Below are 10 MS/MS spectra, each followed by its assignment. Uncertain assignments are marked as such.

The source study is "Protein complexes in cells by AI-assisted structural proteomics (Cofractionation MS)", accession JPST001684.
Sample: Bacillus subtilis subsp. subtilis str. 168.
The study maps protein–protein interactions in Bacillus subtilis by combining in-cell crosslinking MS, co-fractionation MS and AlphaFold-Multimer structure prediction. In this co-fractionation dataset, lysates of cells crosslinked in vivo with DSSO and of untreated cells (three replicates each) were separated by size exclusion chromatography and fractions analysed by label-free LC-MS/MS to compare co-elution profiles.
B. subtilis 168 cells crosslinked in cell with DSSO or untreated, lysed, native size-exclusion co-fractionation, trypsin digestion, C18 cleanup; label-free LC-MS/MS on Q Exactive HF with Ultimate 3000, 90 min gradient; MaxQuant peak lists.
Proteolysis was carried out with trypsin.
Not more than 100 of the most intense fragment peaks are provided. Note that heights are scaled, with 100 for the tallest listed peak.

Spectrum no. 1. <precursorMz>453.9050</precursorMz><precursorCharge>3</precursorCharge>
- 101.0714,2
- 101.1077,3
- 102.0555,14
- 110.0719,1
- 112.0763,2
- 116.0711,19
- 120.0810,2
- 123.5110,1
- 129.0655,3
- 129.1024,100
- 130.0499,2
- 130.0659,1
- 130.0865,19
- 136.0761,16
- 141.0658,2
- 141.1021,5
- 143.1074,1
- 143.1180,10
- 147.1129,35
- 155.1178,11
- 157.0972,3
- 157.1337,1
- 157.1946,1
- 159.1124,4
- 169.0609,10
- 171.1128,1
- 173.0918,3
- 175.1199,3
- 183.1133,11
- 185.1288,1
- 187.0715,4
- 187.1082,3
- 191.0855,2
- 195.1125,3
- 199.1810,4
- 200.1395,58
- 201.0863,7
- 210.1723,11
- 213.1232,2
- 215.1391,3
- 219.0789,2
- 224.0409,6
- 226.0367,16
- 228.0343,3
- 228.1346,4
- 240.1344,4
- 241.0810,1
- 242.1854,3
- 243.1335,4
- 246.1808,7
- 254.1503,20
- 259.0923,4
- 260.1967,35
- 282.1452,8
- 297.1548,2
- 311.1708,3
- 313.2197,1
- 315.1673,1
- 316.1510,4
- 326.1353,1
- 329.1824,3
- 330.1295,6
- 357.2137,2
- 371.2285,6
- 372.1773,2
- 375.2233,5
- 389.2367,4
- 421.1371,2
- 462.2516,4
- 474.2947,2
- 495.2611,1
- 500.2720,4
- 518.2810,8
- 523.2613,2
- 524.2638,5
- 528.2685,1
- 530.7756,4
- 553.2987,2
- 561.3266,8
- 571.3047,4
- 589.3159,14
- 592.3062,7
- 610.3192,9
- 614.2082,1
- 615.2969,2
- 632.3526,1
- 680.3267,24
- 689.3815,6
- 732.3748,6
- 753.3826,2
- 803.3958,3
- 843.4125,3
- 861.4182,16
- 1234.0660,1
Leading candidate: EGIAKEE[Methyl]AEELK, probability 0.90
Modifications: methylation on E7 | Measured neutral mass: 1358.693 Da
Peaks accounted for:
147.11  y1
260.20  y2
389.24  y3
518.28  y4
589.32  y5
732.37  y6
861.42  y7
495.26  y8 2+
530.78  y9 2+
187.07  b2
129.10  y1-H2O
130.09  y1-NH3
242.19  y2-H2O
371.23  y3-H2O
500.27  y4-H2O
571.30  y5-H2O
843.41  y7-H2O
169.06  b2-H2O
282.15  b3-H2O
610.32  b6-H2O
753.38  b7-H2O
102.06  a1
311.17  AKE-H2O internal
329.18  AKE internal
330.13  AEE internal
372.18  EEL internal
101.11  imm(K)

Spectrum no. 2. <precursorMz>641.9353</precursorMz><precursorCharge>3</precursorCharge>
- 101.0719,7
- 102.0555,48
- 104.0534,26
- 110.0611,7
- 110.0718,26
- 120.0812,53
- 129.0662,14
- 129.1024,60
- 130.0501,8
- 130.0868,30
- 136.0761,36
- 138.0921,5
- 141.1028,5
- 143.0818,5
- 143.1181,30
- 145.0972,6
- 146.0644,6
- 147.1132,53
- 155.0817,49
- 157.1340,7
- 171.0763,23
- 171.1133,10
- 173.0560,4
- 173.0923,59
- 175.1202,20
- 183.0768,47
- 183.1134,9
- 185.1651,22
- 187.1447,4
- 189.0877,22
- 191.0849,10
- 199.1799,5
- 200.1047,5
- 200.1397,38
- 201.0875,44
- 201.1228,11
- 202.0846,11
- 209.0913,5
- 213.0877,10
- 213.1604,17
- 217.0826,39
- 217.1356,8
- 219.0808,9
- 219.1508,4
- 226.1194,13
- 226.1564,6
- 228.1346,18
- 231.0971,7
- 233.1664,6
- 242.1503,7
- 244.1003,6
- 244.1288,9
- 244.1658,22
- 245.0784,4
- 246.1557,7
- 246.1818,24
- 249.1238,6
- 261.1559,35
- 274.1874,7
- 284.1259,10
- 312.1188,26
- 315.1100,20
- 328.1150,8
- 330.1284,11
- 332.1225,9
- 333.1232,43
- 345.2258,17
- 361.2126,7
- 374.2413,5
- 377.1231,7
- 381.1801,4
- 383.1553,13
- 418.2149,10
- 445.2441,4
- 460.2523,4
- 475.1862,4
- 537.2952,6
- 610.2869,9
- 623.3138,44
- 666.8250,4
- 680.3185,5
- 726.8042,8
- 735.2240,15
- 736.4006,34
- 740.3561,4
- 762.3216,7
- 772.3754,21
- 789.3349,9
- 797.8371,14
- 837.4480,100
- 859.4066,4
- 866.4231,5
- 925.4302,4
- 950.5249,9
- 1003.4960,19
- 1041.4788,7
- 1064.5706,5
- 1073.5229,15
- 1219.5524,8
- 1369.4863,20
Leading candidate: EAEAAGADFVGDTDYINK and a calcium ion in place of two protons (+37.947 Da), position not fixed by the fragments, probability 0.90
Measured neutral mass: 1922.784 Da
Peaks accounted for:
147.11  y1
261.16  y2
374.24  y3
925.43  y8
726.80  y13 2+
762.32  y14 2+
797.84  y15 2+
201.09  b2
330.13  b3
129.10  y1-H2O
130.09  y1-NH3
244.13  y2-NH3
789.33  y15-NH3 2+
183.08  b2-H2O
312.12  b3-H2O
383.16  b4-H2O
735.22  b8-H2O
1369.49  b14-H2O
102.06  a1
173.09  a2
200.10  AAG internal
120.08  imm(F)
136.08  imm(Y)

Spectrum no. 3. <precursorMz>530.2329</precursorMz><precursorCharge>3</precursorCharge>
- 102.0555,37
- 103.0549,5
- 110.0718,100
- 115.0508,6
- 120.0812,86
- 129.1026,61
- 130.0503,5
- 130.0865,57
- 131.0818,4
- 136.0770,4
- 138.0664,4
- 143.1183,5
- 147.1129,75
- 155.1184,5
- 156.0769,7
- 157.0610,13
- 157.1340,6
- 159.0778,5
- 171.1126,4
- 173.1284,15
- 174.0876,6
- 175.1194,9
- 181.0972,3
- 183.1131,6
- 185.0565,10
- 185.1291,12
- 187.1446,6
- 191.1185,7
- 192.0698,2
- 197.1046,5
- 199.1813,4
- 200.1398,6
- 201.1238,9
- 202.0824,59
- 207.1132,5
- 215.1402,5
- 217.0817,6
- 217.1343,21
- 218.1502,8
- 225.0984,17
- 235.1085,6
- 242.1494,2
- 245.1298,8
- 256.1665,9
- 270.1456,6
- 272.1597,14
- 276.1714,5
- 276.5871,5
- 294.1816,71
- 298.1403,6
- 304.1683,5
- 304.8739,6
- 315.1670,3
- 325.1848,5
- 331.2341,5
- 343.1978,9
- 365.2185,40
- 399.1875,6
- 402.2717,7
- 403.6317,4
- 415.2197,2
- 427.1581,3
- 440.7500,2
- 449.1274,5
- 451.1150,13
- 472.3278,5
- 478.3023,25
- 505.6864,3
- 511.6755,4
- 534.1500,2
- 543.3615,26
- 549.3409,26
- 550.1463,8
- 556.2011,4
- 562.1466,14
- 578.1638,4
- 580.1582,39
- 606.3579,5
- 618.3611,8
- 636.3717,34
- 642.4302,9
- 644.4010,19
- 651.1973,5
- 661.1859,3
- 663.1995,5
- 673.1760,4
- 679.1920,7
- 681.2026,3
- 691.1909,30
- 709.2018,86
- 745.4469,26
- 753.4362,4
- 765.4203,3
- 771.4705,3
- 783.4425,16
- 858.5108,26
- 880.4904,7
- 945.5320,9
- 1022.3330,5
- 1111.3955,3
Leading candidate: HSSDEEPFSALAFK plus an aluminium ion in place of three protons (+23.958 Da), site not determined, probability 0.90
Measured neutral mass: 1587.677 Da
Peaks accounted for:
147.11  y1
294.18  y2
365.22  y3
183.11  y3 2+
478.30  y4
549.34  y5
636.37  y6
783.44  y7
880.49  y8
440.75  y8 2+
225.10  b2
451.12  b4
580.16  b5
709.20  b6
403.63  b7 2+
1111.40  b10
556.20  b10 2+
129.10  y1-H2O
130.09  y1-NH3
276.17  y2-H2O
618.36  y6-H2O
562.15  b5-H2O
691.19  b6-H2O
511.68  b9-H2O 2+
197.10  a2
681.20  a6
131.08  SA-CO internal
157.13  AL-CO internal
159.08  SA internal
185.13  AL internal
207.11  FS-CO internal
217.13  PF-CO internal
235.11  FS internal
245.13  PF internal
256.17  ALA internal
272.16  SAL internal
343.20  SALA internal
102.06  imm(E)
110.07  imm(H)
120.08  imm(F)

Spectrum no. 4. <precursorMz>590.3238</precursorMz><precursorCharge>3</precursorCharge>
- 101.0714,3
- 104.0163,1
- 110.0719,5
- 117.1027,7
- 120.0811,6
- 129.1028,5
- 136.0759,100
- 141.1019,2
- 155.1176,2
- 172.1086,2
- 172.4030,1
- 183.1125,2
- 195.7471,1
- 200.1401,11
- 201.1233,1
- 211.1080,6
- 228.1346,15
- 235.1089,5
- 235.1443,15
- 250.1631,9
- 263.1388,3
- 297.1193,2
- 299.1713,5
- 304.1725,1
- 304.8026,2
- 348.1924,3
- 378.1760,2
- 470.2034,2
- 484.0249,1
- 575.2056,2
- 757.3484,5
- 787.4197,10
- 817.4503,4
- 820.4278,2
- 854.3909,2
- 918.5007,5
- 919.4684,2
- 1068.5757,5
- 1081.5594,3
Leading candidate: NLAYIIYTSGTTGR[Methyl]PK, probability 0.35
Measured neutral mass: 1767.950 Da
Peaks accounted for:
817.45  y8
918.50  y9
1081.56  y10
228.13  b2
299.17  b3
129.10  y1-H2O
211.11  b2-NH3
200.14  a2
235.11  AY internal
348.19  LAY internal
136.08  imm(Y)

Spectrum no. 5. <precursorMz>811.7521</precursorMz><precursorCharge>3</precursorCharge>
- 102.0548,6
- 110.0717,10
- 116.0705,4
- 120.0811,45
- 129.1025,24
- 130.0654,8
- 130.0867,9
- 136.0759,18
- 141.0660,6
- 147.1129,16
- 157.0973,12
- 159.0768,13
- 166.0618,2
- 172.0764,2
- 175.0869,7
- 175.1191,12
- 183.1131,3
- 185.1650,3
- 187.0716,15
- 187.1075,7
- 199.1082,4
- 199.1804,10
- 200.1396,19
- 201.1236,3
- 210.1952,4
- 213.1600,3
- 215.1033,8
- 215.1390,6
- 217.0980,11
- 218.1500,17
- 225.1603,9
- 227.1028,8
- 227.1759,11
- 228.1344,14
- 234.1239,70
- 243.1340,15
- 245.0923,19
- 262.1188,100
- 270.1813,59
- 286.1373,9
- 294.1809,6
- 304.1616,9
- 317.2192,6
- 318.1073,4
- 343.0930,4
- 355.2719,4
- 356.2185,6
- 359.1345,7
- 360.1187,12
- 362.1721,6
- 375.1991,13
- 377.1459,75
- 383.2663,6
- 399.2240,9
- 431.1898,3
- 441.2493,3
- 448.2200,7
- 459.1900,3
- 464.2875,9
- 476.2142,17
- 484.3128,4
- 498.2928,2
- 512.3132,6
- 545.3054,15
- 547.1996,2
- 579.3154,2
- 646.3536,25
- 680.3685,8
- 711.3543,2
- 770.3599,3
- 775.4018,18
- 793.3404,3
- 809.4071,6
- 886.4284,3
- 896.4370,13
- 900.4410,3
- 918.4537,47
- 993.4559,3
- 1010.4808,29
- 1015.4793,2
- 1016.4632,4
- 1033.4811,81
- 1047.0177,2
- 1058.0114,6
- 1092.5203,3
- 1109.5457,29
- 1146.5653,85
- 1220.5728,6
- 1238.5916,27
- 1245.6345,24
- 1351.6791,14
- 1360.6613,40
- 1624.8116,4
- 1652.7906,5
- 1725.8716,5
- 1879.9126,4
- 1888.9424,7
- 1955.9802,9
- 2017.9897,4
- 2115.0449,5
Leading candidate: not identified
Measured neutral mass: 2432.234 Da

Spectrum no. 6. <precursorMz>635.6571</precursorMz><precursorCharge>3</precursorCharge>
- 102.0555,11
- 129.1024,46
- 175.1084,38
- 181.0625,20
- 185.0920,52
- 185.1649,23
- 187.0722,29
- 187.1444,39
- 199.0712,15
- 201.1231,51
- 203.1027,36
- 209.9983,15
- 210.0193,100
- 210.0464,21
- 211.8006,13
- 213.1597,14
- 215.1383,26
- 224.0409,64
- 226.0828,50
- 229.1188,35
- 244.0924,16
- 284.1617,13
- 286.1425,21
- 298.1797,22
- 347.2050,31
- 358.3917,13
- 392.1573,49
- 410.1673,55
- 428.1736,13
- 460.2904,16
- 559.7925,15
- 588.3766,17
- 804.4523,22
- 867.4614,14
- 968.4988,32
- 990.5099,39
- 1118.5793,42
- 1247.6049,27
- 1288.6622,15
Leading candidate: ENTTIVEGAGETDKISAR[Methyl], probability 0.35
Measured neutral mass: 1903.949 Da
Peaks accounted for:
347.21  y3
460.29  y4
588.38  y5
804.45  y7
990.51  y9
1118.58  y11
559.79  y11 2+
1247.60  y12
244.09  b2
226.08  b2-H2O
428.17  b4-H2O
102.06  a1

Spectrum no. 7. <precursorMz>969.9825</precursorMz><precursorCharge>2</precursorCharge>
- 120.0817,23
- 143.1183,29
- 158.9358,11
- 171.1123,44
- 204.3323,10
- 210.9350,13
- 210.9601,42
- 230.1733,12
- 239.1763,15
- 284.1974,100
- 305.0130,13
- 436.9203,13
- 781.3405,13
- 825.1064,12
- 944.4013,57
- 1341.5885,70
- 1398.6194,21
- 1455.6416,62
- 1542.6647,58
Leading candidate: not identified
Measured neutral mass: 1937.950 Da

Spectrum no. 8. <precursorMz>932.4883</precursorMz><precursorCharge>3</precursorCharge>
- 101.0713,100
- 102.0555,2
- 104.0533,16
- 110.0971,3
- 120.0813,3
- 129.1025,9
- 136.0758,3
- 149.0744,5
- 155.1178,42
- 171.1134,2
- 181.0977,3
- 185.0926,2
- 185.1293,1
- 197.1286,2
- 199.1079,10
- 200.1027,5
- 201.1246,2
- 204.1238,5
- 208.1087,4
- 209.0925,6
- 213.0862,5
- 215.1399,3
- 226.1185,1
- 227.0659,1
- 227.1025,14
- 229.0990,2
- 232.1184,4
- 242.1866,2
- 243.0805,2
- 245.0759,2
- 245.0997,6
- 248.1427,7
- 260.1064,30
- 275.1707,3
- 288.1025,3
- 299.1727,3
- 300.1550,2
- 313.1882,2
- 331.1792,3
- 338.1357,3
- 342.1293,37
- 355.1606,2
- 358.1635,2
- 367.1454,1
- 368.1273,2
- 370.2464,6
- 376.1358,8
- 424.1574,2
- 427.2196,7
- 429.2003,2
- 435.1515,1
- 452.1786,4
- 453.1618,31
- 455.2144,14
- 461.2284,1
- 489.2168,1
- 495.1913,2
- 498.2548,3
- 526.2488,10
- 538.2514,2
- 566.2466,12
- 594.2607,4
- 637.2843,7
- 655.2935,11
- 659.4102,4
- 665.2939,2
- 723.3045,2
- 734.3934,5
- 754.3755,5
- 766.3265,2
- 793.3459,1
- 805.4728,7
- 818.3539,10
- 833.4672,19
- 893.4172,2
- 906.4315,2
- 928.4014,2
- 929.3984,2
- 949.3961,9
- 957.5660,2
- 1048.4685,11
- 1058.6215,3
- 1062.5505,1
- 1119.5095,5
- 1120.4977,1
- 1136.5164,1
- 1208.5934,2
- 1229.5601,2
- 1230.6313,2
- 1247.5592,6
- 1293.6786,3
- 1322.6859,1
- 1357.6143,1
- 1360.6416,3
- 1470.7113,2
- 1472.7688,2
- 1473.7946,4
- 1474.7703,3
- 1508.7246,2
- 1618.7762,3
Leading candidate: RVSPFFVPMM[Oxidation]IPDMATGQISIALGAK at M+2, probability 0.35 / RVSPFFVPM[Oxidation]MIPDMATGQISIALGAK at M+2, probability 0.35
The site of the modification is ambiguous.
Measured neutral mass: 2794.443 Da (M+2 peak)
Peaks accounted for (best match):
275.17  y3
659.41  y7
957.57  y10
1058.62  y11
1472.77  y15
734.39  b6
833.47  b7
1208.59  b10
129.10  y1-H2O
201.12  y2-NH3
370.25  y4-H2O
805.47  a7
101.07  imm(Q)
104.05  imm(M)
120.08  imm(F)

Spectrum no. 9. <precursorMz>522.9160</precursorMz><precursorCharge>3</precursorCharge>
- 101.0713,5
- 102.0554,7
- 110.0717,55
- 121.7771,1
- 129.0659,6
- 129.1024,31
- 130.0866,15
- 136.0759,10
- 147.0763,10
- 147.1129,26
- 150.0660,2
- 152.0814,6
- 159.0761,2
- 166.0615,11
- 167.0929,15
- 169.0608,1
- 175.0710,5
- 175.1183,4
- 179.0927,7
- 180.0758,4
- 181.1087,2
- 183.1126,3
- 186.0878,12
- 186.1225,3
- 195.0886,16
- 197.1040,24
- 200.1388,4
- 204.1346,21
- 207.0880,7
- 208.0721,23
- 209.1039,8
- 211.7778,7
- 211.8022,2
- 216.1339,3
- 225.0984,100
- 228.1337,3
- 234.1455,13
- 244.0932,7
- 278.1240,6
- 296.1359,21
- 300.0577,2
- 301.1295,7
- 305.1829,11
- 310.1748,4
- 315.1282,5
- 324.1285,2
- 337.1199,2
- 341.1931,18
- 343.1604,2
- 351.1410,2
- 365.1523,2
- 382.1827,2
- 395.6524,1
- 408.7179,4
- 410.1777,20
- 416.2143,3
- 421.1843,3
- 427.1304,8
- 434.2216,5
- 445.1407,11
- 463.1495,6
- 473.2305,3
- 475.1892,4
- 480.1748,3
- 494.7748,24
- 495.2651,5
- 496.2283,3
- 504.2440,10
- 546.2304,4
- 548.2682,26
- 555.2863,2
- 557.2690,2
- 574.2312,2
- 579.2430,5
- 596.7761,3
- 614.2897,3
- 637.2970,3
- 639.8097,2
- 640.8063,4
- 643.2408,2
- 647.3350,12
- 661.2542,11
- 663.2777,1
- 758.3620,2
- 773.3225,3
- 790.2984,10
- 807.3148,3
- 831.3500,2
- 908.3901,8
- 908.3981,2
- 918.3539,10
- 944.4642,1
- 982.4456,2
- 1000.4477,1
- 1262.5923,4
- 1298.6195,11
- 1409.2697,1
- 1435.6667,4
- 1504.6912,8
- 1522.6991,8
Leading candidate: SHANIGTIGHVDHGK with an aluminium ion in place of three protons (+23.958 Da); the site is not settled, probability 0.90
Measured neutral mass: 1565.726 Da
Peaks accounted for:
147.11  y1
204.13  y2
341.19  y3
480.17  y4
579.24  y5
773.32  y7
225.10  b2
296.14  b3
410.18  b4
129.10  y1-H2O
130.09  y1-NH3
186.12  y2-H2O
463.15  y4-NH3
207.09  b2-H2O
278.12  b3-H2O
197.10  a2
382.18  a4
110.07  imm(H)

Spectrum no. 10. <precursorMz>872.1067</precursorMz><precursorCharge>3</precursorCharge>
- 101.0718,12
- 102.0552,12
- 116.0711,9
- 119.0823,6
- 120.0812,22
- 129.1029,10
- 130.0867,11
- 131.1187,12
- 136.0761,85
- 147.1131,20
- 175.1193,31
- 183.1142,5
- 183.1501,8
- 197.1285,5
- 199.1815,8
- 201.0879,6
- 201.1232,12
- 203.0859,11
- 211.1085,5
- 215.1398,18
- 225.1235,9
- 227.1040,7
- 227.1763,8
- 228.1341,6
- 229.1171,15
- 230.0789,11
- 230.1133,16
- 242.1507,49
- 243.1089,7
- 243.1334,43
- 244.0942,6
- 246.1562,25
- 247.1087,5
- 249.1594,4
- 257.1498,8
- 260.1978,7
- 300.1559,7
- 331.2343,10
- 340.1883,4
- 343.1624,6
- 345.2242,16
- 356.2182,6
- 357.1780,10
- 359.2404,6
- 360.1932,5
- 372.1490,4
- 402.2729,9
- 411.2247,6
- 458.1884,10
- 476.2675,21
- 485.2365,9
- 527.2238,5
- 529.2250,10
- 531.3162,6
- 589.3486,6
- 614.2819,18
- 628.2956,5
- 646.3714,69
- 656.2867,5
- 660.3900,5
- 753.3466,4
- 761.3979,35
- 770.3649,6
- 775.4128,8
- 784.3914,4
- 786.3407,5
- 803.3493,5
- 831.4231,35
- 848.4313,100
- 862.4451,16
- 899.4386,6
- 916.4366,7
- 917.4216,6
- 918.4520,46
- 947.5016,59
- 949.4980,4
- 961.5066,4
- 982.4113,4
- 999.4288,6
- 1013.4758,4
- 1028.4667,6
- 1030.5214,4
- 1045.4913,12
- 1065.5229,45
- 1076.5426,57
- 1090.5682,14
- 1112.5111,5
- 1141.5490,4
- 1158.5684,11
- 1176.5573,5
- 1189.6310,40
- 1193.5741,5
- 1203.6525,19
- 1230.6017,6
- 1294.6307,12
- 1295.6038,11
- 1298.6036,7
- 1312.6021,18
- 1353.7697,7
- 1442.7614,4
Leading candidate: no peptide assigned
Measured neutral mass: 2613.298 Da